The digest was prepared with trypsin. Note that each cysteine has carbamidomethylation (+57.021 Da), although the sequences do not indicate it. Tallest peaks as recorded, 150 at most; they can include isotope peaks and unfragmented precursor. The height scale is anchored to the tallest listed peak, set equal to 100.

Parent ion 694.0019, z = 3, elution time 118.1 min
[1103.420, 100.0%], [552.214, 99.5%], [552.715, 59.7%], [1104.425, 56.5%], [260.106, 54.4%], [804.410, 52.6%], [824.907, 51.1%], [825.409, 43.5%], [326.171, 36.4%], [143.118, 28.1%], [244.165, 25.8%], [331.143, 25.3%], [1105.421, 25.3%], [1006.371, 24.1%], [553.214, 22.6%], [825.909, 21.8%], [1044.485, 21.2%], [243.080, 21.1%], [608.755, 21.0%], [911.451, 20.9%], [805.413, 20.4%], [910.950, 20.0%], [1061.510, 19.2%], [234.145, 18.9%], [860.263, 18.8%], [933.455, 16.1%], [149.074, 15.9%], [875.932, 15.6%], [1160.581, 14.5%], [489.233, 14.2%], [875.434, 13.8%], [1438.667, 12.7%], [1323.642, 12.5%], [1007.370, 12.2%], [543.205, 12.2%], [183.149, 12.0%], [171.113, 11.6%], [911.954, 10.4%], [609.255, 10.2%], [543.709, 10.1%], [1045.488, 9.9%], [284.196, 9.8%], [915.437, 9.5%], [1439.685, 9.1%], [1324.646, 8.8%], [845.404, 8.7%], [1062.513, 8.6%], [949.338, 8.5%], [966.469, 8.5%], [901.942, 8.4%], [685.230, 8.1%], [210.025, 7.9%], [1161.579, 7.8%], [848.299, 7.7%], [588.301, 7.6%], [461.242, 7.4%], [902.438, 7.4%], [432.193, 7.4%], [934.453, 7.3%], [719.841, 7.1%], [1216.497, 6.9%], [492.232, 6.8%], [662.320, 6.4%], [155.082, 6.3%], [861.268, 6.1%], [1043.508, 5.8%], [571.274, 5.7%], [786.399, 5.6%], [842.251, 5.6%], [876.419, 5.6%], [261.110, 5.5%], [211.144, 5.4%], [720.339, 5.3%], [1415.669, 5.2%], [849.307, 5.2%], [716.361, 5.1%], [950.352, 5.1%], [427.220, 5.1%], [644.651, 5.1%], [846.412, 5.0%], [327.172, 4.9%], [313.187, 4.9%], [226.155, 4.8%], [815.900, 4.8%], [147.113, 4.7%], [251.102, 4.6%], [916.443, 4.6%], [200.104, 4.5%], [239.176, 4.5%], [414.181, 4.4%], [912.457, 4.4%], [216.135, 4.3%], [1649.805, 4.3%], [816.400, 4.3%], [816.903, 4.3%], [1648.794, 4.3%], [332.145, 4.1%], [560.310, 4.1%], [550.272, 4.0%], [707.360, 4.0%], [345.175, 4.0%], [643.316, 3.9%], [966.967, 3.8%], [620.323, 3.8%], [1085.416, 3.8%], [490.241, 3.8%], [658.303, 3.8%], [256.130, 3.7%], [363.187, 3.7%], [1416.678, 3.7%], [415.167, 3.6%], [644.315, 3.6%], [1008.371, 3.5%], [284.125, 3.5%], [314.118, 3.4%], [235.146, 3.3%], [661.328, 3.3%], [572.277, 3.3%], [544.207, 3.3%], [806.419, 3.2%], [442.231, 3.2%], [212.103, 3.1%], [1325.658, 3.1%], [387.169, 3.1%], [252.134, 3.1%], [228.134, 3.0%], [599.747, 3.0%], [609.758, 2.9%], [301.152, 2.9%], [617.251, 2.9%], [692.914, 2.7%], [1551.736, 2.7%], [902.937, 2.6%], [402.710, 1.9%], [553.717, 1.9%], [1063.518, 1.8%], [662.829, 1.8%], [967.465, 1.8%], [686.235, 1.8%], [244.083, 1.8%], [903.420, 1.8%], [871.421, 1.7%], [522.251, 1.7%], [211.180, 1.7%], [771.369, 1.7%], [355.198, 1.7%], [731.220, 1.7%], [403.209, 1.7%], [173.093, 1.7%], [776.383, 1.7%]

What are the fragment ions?
260.11 b2, 804.41 y7, 824.91 y14^2, 825.41 y14^2 iso1, 326.17 PLD internal, 331.14 b3, 825.91 y14^2 iso2, 1044.49 y9-17, 243.08 b2-17, 911.45 y16^2 iso1, 805.41 y7 iso1, 910.95 y16^2, 1061.51 y9, 234.15 y2, 933.46 y8, 875.93 y15^2 iso1, 1160.58 y10, 489.23 PLDY internal, 875.43 y15^2, 1438.67 y12, 1323.64 y11, 183.15 PL-28 internal, 911.95 y16^2 iso2, 1045.49 y9-17 iso1, 915.44 y8-18, 1324.65 y11 iso1, 1062.51 y9 iso1, 966.47 y17-17^2, 901.94 y16-18^2, 1161.58 y10 iso1, 588.30 PLDYV internal, 902.44 y16-18^2 iso1, 432.19 b4, 934.45 y8 iso1, 719.84 y12^2, 492.23 y4, 662.32 y11^2, 1043.51 y9-18, 571.27 PSKEE internal, 786.40 y7-18, 261.11 b2 iso1, 211.14 PL internal, 720.34 y12^2 iso1, 716.36 PLDYVQ internal, 427.22 TPLD internal, 327.17 PLD internal iso1, 313.19 PSK internal, 815.90 y14-18^2, 147.11 y1, 916.44 y8-18 iso1, 200.10 QA internal, 414.18 b4-18, 912.46 y16^2 iso3, 216.14 y2-18, 1649.81 y14 iso1, 816.40 y14-18^2 iso1, 816.90 y14-18^2 iso2, 1648.79 y14, 332.15 b3 iso1, 707.36 y6, 345.18 y3-18, 966.97 y17-17^2 iso1, 620.32 y5, 490.24 PLDY internal iso1, 658.30 PSKEES internal, 363.19 y3, 415.17 b4-17, 314.12 b3-17, 235.15 y2 iso1, 572.28 PSKEE internal iso1, 806.42 y7 iso2, 442.23 EPSK internal, 1325.66 y11 iso2, 228.13 VQ internal, 301.15 QAT internal, 1551.74 y13, 902.94 y16-18^2 iso2, 402.71 y7^2, 1063.52 y9 iso2, 967.47 y17-17^2 iso2, 244.08 b2-17 iso1, 522.25 y9-18^2, 403.21 y7^2 iso1, 173.09 y3-18^2, 776.38 y13^2

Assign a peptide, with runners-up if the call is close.
MQATPLDYVQEPSKEESK [99%]

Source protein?
NADH-quinone oxidoreductase subunit I (nuoI, Q9ZJV9, Helicobacter pylori), residues 187 to 204.

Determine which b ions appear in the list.
b2, b3 and b4.

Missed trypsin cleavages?
The enzyme failed to cut after K14, giving a count of 1.

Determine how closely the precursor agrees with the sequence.
The calculated m/z comes out at 694.0016, for an error of +0.4 ppm.